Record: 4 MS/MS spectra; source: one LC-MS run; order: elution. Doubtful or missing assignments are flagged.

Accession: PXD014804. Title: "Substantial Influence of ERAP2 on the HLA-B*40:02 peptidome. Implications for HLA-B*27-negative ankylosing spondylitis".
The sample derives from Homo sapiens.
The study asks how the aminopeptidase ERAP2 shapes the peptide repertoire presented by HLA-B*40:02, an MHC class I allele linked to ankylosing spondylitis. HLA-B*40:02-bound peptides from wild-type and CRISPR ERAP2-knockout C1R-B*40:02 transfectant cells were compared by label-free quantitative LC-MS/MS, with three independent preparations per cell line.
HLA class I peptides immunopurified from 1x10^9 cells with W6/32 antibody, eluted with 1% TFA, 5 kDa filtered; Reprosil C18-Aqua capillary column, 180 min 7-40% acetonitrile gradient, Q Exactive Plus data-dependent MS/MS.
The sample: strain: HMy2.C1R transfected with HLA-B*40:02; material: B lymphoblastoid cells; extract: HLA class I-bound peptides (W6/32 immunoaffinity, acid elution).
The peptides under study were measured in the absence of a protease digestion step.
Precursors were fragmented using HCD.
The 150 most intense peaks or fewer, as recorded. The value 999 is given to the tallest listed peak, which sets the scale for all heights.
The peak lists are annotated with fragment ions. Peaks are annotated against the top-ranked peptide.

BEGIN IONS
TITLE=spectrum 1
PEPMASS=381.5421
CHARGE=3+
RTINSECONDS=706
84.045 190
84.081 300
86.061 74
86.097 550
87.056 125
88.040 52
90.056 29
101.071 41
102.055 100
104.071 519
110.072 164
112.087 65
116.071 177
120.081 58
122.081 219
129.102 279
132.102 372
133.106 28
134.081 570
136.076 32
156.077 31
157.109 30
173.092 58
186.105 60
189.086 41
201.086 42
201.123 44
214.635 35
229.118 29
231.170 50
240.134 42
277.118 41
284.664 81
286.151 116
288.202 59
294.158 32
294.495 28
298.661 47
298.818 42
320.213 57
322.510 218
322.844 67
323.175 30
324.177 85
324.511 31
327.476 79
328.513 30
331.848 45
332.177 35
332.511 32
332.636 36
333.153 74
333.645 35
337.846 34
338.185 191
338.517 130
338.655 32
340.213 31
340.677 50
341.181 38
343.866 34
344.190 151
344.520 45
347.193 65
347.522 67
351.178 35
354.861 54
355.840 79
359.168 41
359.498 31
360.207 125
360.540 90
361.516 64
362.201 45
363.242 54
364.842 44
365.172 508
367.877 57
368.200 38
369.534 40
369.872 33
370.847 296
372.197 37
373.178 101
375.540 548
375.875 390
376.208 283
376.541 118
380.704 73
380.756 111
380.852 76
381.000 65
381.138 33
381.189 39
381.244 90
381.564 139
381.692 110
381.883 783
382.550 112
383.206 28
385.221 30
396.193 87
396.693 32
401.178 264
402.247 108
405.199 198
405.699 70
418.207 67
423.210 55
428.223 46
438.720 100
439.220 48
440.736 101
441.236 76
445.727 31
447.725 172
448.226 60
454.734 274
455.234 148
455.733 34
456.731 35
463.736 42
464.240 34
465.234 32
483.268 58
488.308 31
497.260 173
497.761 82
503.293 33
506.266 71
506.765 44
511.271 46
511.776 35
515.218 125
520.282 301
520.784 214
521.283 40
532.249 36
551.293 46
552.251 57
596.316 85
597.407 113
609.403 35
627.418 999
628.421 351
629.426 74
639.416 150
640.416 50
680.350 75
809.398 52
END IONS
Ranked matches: no reliable match

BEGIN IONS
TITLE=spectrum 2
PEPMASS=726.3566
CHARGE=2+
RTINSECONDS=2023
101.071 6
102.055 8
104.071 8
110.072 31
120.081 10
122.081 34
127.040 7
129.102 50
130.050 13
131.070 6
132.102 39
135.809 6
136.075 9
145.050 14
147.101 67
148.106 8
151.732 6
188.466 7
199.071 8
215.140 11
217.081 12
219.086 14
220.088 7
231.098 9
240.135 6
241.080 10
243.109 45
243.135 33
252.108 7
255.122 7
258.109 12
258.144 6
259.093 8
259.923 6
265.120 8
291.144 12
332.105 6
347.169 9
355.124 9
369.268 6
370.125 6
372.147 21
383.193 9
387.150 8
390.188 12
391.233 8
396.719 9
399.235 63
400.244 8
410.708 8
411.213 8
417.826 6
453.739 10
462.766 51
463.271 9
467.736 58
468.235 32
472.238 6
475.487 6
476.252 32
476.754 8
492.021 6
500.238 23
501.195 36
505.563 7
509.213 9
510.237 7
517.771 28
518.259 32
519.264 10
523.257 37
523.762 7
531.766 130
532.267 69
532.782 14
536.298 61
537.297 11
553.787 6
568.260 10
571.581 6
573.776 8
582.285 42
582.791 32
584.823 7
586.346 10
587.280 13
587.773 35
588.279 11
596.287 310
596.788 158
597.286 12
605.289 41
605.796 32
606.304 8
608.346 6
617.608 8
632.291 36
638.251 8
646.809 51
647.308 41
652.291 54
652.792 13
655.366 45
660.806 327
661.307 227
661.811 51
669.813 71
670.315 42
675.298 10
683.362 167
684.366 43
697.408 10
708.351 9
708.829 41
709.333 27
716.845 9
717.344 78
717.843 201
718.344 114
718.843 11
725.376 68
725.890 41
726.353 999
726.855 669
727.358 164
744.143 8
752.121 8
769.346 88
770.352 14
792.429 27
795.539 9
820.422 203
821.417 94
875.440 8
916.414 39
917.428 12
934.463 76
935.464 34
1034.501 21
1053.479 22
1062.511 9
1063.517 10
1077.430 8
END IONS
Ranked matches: unknown

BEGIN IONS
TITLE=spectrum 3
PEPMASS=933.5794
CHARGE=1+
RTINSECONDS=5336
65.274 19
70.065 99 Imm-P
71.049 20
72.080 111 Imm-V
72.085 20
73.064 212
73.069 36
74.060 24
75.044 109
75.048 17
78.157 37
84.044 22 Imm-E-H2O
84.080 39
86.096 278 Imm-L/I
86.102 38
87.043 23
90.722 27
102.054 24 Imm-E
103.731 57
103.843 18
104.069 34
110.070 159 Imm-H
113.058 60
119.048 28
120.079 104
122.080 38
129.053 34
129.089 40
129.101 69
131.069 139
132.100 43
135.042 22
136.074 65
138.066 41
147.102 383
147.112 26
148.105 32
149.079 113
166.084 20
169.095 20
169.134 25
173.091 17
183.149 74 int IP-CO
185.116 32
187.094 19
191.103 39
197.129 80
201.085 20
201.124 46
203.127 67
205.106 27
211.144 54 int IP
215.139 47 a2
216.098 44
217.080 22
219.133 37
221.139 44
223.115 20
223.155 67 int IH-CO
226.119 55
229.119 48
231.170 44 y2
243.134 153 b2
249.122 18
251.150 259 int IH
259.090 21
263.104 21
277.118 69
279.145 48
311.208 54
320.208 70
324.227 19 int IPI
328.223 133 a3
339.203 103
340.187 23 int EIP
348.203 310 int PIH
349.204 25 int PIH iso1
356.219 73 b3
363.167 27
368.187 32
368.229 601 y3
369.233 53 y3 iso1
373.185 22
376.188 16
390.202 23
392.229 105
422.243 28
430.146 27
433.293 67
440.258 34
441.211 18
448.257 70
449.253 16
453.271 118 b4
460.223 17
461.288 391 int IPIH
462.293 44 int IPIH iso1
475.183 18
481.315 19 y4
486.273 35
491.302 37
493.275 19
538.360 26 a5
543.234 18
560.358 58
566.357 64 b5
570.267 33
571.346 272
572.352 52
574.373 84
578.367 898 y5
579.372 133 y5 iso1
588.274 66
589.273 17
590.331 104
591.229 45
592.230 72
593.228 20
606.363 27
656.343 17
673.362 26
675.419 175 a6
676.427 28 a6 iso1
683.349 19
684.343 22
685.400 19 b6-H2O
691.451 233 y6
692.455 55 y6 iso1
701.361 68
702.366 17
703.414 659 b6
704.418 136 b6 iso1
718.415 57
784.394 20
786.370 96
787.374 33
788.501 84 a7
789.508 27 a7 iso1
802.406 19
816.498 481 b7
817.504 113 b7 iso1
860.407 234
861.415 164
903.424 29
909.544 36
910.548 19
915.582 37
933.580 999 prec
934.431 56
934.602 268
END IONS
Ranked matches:
1) IEIPIHIV (90%)
Calculated monoisotopic mass: 932.5695 Da
Bond coverage: 6 of 7
Species: Homo sapiens

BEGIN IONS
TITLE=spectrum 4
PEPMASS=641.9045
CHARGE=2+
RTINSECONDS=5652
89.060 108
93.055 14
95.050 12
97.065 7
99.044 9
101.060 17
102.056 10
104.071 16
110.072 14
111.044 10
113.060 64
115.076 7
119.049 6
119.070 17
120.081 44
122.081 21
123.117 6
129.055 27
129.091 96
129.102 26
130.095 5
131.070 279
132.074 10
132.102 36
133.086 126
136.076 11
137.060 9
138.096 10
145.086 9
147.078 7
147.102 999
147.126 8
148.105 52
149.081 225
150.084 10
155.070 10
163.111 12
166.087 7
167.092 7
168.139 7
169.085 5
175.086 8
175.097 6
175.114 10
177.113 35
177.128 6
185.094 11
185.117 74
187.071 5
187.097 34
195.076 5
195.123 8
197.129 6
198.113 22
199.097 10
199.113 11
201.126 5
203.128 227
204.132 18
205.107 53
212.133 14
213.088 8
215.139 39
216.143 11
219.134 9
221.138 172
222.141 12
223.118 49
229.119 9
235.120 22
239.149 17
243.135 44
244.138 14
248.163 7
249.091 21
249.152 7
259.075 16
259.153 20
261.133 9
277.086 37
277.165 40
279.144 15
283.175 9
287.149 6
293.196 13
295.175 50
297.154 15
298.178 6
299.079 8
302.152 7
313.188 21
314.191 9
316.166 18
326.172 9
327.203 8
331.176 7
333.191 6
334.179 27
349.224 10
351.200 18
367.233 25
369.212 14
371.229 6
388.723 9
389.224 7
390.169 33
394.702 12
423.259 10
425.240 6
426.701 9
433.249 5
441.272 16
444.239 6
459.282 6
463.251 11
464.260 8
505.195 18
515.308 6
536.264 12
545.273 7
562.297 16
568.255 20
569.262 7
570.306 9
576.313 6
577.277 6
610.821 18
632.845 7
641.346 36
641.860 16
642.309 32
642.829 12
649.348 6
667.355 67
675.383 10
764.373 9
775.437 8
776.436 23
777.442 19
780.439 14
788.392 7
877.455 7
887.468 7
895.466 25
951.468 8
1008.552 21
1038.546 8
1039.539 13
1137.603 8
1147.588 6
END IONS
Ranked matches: none found